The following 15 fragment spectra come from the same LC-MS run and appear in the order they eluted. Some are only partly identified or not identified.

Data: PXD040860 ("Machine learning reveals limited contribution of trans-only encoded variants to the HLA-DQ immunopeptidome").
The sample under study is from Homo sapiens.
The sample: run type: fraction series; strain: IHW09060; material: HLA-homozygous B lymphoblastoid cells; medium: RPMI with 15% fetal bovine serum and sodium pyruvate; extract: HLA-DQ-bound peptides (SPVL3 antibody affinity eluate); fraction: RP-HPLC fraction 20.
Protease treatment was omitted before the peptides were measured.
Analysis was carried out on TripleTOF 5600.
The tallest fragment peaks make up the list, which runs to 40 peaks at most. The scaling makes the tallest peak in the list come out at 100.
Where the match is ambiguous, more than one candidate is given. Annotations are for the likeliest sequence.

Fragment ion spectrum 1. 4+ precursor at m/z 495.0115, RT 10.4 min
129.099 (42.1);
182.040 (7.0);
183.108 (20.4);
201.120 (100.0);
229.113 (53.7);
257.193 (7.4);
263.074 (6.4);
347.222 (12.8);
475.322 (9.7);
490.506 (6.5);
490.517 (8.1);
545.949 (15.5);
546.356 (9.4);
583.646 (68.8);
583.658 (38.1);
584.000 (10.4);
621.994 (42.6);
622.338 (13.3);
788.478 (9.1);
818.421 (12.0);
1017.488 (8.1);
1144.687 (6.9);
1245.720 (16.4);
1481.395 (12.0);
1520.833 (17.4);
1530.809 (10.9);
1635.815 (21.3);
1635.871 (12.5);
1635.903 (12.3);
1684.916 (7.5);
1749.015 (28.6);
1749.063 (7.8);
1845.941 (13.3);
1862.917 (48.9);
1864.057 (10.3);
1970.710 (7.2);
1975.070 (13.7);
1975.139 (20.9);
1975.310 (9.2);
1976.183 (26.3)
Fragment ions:
* 201.12 = a2+
* 229.11 = b2+
* 257.19 = int KK
* 263.07 = int DM[Oxidation]
* 347.22 = y3+
* 475.32 = y4+
* 490.51 = p-H2O++++
* 545.95 = y14+++
* 546.36 = y5+
* 583.65 = y15+++
* 621.99 = y16+++
* 622.34 = y16+++ iso1
* 788.48 = y7+
* 818.42 = y14++
* 1144.69 = y10+
* 1245.72 = y11+
* 1520.83 = y13+
* 1635.82 = y14+
* 1684.92 = y15-CH4SO+
* 1845.94 = y16-H2O+
Suggested sequence: LDLDM[Oxidation]QTIKDNQAKKLS
Certainty: very high, 99%

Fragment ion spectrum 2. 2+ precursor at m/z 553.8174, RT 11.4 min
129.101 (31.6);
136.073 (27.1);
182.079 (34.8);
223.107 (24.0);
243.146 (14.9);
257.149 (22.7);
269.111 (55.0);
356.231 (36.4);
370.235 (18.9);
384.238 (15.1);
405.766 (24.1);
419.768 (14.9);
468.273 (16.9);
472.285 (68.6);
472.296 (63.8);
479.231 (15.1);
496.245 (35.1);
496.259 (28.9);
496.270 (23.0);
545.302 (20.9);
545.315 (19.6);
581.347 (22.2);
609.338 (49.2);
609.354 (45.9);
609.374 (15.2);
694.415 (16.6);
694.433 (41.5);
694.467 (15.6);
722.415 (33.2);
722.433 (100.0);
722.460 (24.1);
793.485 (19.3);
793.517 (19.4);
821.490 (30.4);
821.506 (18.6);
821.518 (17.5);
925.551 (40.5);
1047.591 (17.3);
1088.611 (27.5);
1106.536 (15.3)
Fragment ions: none made
Suggested sequence: no peptide assigned

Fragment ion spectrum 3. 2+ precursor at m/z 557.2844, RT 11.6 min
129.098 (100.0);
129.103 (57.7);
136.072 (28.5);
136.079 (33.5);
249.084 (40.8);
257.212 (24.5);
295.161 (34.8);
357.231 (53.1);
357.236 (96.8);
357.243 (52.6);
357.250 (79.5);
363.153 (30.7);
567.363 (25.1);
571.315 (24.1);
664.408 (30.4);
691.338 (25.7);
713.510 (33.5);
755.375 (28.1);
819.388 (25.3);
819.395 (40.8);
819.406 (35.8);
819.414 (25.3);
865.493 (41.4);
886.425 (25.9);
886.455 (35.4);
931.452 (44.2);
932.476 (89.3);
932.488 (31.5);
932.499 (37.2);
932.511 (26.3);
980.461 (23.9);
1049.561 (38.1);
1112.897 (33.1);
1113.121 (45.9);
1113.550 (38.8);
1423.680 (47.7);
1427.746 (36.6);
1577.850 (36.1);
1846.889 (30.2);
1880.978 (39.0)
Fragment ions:
* 249.08 = b2+
* 295.16 = y2+
* 664.41 = y5+
* 691.34 = b6+
* 819.41 = b7+
* 865.49 = y7+
* 932.49 = b8+
* 1113.55 = p+
Suggested sequence: TM[Oxidation]NSLKQLY
Certainty: high, 90%

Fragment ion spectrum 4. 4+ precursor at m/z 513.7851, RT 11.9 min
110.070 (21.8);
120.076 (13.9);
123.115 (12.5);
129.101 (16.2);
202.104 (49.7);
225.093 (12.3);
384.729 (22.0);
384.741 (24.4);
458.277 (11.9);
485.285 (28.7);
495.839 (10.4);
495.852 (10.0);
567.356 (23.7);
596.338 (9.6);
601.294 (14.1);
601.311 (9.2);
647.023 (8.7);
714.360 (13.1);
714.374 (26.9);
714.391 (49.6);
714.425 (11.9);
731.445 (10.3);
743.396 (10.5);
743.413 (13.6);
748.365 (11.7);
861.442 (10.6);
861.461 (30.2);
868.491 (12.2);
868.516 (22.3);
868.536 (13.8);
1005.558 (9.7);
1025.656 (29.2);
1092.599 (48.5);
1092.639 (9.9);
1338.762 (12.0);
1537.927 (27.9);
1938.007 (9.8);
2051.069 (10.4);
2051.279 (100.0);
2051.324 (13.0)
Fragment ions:
* 110.07 = immonium H
* 458.28 = y4-H2O+
* 596.34 = y10++
* 647.02 = y16+++
* 714.37 = b6+
* 714.43 = y6-NH3+
* 731.45 = y6+
* 861.44 = b7+
* 868.49 = y7+
* 1005.56 = y8+
* 1092.60 = y9+
* 1338.76 = y11+
Suggested sequence: LSRELDFVSHHVRTKLD
Certainty: high, 90%

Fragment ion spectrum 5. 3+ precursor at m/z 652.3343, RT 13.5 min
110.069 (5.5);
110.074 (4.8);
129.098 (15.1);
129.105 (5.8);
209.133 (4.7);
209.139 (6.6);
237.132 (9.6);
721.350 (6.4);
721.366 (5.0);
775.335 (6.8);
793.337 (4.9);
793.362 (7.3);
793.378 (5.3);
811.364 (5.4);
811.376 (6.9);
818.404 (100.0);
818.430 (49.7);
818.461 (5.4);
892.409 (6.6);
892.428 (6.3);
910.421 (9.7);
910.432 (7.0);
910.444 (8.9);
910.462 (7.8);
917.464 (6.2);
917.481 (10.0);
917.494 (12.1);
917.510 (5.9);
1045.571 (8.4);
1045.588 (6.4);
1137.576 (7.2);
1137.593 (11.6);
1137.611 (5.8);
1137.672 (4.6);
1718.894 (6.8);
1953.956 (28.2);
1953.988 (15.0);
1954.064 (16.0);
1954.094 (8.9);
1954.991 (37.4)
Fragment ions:
* 110.07 = immonium H
* 209.14 = a2+
* 237.13 = b2+
* 721.35 = y6+
* 793.34 = b7-H2O+
* 811.36 = b7+
* 818.40 = y7+
* 892.41 = b8-H2O+
* 910.42 = b8+
* 917.46 = y8+
* 1045.57 = y9+
* 1137.59 = b10+
* 1718.89 = y15+
* 1954.99 = p+
Suggested sequence: HVDEQTTVKVPMMNRLG
Certainty: high, 90%

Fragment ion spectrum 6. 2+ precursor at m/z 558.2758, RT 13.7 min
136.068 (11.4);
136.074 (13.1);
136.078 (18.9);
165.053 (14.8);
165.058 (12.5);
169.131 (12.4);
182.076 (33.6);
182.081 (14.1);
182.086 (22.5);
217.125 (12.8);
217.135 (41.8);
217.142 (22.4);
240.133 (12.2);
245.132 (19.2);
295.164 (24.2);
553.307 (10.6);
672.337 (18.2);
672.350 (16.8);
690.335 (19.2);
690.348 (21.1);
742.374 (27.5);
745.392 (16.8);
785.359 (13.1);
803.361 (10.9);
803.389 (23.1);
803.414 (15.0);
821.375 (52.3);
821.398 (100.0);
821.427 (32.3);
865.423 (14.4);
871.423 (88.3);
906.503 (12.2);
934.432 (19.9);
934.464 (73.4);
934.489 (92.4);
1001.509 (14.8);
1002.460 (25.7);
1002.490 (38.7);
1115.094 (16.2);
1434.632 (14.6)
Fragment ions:
* 136.07 = immonium Y
* 182.08 = y1+
* 217.14 = a2+
* 245.13 = b2+
* 295.16 = y2+
* 672.34 = b6-H2O+
* 690.35 = b6+
* 742.37 = y6+
* 803.39 = b7-H2O+
* 821.40 = b7+
* 871.42 = y7+
* 934.46 = b8+
* 1002.46 = y8+
Suggested sequence: IMEKSTMLY
Certainty: very high, 98%

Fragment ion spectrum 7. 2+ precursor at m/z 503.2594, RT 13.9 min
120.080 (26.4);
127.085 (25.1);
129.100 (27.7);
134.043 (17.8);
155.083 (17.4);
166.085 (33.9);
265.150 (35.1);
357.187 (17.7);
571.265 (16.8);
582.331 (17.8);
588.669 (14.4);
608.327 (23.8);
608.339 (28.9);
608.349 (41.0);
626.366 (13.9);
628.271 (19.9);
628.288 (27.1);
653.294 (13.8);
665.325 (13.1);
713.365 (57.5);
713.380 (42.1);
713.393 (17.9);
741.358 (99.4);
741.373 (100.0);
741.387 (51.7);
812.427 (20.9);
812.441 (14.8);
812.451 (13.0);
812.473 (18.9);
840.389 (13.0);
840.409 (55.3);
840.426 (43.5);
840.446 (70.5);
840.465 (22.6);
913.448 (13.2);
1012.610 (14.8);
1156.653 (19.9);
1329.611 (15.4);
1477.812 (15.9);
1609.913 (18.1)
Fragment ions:
* 120.08 = immonium F
* 166.09 = y1+
* 265.15 = y2+
* 571.27 = b5+
* 628.29 = b6+
* 713.37 = a7+
* 741.36 = b7+
* 812.43 = a8+
* 840.43 = b8+
Suggested sequence: GQNRDGIVF
Certainty: moderate, 75%
Next best: AAGYAHGLVF (very low, 5%)

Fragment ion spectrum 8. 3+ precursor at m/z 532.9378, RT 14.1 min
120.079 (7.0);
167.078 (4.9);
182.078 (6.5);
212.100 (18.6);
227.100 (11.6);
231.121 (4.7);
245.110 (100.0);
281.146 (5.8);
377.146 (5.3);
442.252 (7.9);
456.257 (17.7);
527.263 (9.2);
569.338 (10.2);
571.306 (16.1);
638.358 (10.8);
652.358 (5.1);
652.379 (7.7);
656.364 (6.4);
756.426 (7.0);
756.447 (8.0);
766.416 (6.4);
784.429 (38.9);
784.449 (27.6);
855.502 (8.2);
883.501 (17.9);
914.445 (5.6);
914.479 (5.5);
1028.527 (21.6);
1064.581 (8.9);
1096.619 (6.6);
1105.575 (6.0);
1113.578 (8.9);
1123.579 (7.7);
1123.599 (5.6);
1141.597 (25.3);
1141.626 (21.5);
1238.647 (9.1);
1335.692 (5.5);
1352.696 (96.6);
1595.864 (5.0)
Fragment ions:
* 120.08 = immonium F
* 212.10 = int PN
* 227.10 = y2-H2O+
* 245.11 = y2+
* 377.15 = int FDN
* 527.26 = p-NH3+++
* 571.31 = b10++
* 652.38 = b6+
* 914.48 = b8+
* 1028.53 = b9+
* 1123.60 = b10-H2O+
* 1141.60 = b10+
* 1238.65 = b11+
* 1335.69 = b12-NH3+
* 1352.70 = b12+
Suggested sequence: VKHSTVFDNLPNPE
Certainty: high, 90%

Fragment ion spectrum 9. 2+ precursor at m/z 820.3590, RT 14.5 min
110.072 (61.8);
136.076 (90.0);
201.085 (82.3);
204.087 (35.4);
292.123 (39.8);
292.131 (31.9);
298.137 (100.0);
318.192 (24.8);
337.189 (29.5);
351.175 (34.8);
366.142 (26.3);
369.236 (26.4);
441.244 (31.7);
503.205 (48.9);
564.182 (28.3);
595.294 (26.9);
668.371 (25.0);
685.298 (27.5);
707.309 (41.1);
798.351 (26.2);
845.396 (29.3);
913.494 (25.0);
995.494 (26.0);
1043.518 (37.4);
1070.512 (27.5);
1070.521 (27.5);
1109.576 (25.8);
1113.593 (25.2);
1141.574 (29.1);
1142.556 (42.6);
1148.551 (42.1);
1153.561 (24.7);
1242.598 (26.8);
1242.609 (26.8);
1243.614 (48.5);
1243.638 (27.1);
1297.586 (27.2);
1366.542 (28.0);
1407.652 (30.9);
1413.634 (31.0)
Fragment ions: none made
Suggested sequence: no reliable match

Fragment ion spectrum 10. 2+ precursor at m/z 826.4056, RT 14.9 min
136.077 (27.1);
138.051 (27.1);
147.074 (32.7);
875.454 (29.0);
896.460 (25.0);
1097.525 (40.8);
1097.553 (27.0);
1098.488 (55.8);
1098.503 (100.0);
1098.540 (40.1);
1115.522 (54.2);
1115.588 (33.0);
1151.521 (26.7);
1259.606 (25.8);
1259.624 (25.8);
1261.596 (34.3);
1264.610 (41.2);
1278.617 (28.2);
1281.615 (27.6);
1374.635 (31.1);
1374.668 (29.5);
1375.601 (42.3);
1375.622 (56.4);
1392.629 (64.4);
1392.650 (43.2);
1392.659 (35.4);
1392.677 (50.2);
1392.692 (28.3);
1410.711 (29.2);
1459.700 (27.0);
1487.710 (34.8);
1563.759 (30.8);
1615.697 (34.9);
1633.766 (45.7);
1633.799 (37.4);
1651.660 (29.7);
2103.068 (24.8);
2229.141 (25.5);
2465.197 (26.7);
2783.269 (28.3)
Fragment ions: none made
Suggested sequence: unknown

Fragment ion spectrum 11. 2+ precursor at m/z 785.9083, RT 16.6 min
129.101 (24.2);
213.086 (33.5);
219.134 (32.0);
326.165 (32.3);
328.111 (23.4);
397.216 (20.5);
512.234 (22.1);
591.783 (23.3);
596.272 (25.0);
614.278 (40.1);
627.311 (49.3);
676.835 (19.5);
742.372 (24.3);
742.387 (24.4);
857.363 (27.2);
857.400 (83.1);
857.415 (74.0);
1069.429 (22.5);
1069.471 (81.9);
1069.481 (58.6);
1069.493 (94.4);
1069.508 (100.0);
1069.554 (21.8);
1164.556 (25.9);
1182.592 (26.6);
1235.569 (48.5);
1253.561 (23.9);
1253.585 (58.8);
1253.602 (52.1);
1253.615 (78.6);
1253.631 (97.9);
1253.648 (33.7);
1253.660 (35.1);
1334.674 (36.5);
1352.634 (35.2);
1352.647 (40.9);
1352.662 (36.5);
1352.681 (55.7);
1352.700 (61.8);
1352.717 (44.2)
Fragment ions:
* 219.13 = y2+
* 328.11 = int DPD
* 591.78 = b11++
* 614.28 = int PNTSVD
* 627.31 = b12++
* 676.84 = b13++
* 742.37 = b7+
* 857.40 = b8+
* 1069.48 = b10+
* 1164.56 = b11-H2O+
* 1235.57 = b12-H2O+
* 1253.60 = b12+
* 1334.67 = b13-H2O+
* 1352.66 = b13+
Suggested sequence: KDPNTSVDPDLAVVT
Certainty: high, 90%

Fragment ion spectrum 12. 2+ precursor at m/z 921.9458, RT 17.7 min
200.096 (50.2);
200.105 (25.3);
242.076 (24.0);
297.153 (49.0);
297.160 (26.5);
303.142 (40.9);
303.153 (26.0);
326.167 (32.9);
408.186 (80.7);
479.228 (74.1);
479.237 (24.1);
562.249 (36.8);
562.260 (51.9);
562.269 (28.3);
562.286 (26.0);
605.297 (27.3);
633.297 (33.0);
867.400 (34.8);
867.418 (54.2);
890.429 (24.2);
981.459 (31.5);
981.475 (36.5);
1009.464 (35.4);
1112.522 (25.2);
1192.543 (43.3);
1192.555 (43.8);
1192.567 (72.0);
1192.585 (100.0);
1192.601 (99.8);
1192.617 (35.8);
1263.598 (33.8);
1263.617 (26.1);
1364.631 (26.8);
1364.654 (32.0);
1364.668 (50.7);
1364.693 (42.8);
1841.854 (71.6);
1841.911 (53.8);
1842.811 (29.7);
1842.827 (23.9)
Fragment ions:
* 297.15 = int PAQ
* 303.14 = y2+
* 326.17 = int PLD
* 408.19 = b4+
* 479.23 = b5+
* 562.26 = b6-H2O+
* 633.30 = b7-H2O+
* 867.40 = y7+
* 1192.57 = y10+
* 1263.60 = y11+
* 1364.65 = y12+
Suggested sequence: [Gln->pyro-Glu]-QPAQATAPLDSGYEKHF
Certainty: high, 90%

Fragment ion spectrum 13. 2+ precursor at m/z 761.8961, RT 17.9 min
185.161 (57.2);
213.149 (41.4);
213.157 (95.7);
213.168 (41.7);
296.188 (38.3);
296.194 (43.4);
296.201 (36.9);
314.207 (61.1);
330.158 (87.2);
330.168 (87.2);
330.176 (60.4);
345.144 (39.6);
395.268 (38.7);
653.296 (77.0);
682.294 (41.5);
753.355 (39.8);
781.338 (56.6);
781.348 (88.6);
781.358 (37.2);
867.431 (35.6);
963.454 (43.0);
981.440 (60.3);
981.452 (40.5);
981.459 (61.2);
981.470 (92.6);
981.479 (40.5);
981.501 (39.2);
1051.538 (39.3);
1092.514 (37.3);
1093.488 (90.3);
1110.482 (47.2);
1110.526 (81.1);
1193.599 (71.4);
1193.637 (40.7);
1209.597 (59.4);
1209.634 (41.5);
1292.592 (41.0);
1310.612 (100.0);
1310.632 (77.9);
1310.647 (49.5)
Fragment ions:
* 185.16 = a2+
* 213.16 = b2+
* 296.19 = b3-H2O+
* 314.21 = b3+
* 330.17 = y3+
* 345.14 = int QDT
* 395.27 = b4-H2O+
* 753.36 = p-NH3++
* 867.43 = y8+
* 1092.51 = y10-H2O+
* 1093.49 = y10-NH3+
* 1110.53 = y10+
* 1193.60 = b11+
* 1209.60 = y11+
* 1292.59 = y12-H2O+
* 1310.63 = y12+
Suggested sequence: LVTVQDTEAHVPDV
Certainty: high, 90%

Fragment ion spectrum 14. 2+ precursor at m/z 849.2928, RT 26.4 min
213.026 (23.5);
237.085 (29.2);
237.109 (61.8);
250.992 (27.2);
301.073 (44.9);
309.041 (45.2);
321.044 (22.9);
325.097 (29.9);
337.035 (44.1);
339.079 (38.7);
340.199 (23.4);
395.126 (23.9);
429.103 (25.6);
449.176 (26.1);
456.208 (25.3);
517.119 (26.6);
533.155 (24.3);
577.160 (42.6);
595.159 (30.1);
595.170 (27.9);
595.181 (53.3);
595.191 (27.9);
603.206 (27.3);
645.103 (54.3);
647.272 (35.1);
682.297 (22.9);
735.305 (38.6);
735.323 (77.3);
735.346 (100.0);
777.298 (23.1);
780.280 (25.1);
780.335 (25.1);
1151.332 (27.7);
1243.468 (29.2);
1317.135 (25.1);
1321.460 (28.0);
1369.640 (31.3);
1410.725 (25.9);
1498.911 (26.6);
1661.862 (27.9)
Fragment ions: none made
Suggested sequence: no reliable match

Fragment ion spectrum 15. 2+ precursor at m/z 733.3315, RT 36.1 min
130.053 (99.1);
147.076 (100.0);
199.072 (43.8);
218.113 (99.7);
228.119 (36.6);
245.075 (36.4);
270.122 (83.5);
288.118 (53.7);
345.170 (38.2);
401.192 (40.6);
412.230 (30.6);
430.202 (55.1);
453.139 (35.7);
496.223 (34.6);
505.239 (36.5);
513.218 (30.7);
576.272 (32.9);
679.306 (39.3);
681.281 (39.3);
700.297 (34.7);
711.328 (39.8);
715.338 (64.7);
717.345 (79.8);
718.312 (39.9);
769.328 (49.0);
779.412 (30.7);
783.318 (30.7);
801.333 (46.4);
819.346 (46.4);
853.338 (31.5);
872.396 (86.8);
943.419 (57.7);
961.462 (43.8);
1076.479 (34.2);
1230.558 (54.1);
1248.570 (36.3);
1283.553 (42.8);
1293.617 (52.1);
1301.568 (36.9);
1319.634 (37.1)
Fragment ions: none made
Suggested sequence: no confident match